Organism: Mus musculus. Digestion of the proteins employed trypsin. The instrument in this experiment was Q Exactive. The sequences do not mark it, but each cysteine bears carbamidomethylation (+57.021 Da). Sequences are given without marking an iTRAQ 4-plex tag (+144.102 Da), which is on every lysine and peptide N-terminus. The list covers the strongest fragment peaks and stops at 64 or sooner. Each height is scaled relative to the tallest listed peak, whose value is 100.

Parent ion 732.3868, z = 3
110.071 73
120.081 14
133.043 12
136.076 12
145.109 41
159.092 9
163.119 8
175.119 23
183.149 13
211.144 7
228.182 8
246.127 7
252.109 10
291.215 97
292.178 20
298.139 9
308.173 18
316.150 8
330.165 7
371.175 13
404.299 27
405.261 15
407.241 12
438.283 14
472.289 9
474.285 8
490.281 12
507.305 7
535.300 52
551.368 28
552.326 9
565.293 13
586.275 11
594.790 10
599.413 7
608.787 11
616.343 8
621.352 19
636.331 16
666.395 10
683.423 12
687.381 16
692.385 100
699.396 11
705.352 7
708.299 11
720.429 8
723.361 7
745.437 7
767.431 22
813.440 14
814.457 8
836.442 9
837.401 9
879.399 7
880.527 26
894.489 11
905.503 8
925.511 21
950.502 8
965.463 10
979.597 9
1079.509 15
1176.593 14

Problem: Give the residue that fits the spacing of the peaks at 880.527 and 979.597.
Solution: The spacing comes out at 99.070. That corresponds to valine (V), residue mass 99.068.

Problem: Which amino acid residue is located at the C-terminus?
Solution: It is lysine (K).

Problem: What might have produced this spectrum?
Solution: FICASNQNHVLTDFIK
Probability correct: 0.99

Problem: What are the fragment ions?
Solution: 110.071 immonium H, 120.081 immonium F, 133.043 immonium C(cam), 145.109 intact tag, 252.109 internal NH, 291.215 y1, 292.178 b1, 330.165 internal LTD, 404.299 y2, 405.261 b2, 551.368 y3, 565.293 b3, 608.787 b9 2+, 636.331 b4, 666.395 y4, 705.352 b5-H2O, 723.361 b5, 837.401 b6, 880.527 y6, 965.463 b7, 979.597 y7, 1079.509 b8

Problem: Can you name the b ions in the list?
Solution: b1, b2, b3, b4, b5, b6, b7, b8 and b9.

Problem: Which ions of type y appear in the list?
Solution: y1, y2, y3, y4, y6 and y7.

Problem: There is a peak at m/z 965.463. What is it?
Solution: m/z 965.463, ion b7, the first 7 residues (FICASNQ), charge 1+.